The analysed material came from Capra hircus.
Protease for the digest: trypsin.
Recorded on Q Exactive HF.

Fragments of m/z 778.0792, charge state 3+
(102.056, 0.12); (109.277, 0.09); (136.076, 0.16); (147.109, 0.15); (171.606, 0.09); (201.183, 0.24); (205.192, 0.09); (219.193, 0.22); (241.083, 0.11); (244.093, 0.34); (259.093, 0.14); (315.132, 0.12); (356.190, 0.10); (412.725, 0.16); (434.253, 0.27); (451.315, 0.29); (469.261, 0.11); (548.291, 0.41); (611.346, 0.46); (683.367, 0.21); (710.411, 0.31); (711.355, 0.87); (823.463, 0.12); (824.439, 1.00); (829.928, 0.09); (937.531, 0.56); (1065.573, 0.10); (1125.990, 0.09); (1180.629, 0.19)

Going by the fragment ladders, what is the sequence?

Charge 3+ and m/z 778.0792 put the neutral mass of the precursor at 2331.216 Da.

y series (read from the C-terminus; start 19.018, water plus a proton):
y1 451.315: +432.297 = K(+304.21)
y2 611.346: +160.031 = C(+57.02)
y3 710.411: +99.065 = V
Step from the last y ion to MH+: 1621.81 = an open gap

In the b series, reading runs from the N-terminus and begins at a proton (1.007):
b1 434.253: +433.246 = E with the terminal +304.21
b2 548.291: +114.038 = N
b3 711.355: +163.064 = Y
b4 824.439: +113.084 = L/I
b5 937.531: +113.092 = L/I
b6 1065.573: +128.042 = Q

Given the precursor mass, the b ion at 1065.573 and the y ion at 710.411 break bonds that are 557.25 apart: an open gap

From these steps alone: (+304.21)-ENYLLQ[557.25]VC(+57.02)K(+304.21). Read L as L or I.

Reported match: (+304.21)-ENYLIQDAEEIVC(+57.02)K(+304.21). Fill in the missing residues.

- DAEEI: calculated 557.233, observed 557.25
Its calculated mass is 2331.224 Da, and the precursor gives 2331.216.

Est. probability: 99%
Annotation: 102.056 [imm E], 136.076 [imm Y], 434.253 [b1], 451.315 [y1], 548.291 [b2], 611.346 [y2], 683.367 [a3], 710.411 [y3], 711.355 [b3], 824.439 [b4], 937.531 [b5], 1065.573 [b6]